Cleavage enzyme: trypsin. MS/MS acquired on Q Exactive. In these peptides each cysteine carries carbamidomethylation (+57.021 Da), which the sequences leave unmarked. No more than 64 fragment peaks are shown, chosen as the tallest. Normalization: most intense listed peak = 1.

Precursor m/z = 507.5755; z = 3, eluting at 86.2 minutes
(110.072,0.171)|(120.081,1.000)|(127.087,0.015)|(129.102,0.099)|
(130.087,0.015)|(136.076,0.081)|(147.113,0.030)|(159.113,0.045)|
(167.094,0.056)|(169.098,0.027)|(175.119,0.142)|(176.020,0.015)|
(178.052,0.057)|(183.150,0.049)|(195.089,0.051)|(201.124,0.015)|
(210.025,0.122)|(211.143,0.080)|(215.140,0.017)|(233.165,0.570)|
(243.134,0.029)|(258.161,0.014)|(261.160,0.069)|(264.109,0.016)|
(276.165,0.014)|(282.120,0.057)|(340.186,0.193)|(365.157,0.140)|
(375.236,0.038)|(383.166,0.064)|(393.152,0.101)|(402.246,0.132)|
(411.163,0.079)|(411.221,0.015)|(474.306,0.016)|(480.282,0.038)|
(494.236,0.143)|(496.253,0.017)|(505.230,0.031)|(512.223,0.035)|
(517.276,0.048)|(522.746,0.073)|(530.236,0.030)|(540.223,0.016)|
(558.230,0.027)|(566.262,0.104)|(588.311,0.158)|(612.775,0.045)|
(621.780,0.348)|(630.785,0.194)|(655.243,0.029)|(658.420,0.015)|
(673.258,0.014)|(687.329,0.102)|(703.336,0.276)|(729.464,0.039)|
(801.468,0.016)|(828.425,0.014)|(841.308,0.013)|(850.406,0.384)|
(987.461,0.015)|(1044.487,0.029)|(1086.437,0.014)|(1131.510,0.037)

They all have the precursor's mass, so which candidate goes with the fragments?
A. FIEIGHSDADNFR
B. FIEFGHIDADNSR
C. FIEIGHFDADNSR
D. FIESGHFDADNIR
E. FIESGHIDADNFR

(D)
The b and y ions that match come to 6 for A, 6 for B, 6 for C, 15 for D and 11 for E.

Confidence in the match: confident, 99%
Matched peaks:
m/z 175.119: y_1 +R
m/z 402.246: y_3 +NI
m/z 517.276: y_4 +D
m/z 588.311: y_5 +A
m/z 703.336: y_6 +D
m/z 850.406: y_7 +F
m/z 987.461: y_8 +H
m/z 494.236: y_8++
m/z 1044.487: y_9 +G
m/z 522.746: y_9++
m/z 1131.510: y_10 +S
m/z 566.262: y_10++
m/z 630.785: y_11++ +E
m/z 687.329: y_12++ +I
m/z 261.160: b_2 +FI
m/z 621.780: y_11-H2O++
m/z 233.165: a_2
m/z 167.094: GH-CO internal
m/z 195.089: GH internal
m/z 215.140: IE-CO internal
m/z 243.134: IE internal
m/z 264.109: SGH-H2O internal
m/z 282.120: SGH internal
m/z 411.163: ESGH internal
m/z 110.072: imm(H)
m/z 120.081: imm(F)